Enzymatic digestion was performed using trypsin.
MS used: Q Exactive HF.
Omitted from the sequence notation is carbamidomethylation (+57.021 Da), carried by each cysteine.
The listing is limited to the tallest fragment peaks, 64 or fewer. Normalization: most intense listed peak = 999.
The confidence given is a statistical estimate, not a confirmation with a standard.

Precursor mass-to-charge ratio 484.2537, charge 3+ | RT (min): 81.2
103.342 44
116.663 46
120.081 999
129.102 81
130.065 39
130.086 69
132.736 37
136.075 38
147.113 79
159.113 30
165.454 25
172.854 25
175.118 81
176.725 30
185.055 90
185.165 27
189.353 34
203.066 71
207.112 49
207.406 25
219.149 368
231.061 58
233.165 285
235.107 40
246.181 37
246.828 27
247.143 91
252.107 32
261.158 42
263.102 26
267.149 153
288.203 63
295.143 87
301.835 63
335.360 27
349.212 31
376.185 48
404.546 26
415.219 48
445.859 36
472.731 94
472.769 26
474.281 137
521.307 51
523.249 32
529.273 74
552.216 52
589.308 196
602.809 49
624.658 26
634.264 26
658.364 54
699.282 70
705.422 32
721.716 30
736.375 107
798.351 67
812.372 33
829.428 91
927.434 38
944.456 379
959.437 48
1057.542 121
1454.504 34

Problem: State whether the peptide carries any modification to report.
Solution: No modification to report.

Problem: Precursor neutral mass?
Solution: Evaluating 3 × (m/z − 1.00728) gives 1449.739 Da.

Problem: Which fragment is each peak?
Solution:
y1 +K: 147.113
y2 +V: 246.181
y4 +QF: 521.307
y4++: 261.158
y5 +H: 658.364
y7 +GN: 829.428
y7++: 415.219
y8 +D: 944.456
y8++: 472.731
y9 +I: 1057.542
y9++: 529.273
y10++ +F: 602.809
b2 +VF: 247.143
y1-H2O: 129.102
y1-NH3: 130.086
y8-NH3: 927.434
a2: 219.149
NH internal: 252.107
FF-CO internal: 267.149
FF internal: 295.143
FID internal: 376.185
imm F: 120.081

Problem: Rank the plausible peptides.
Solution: VFFIDGNHQFVK
Conf.: 99%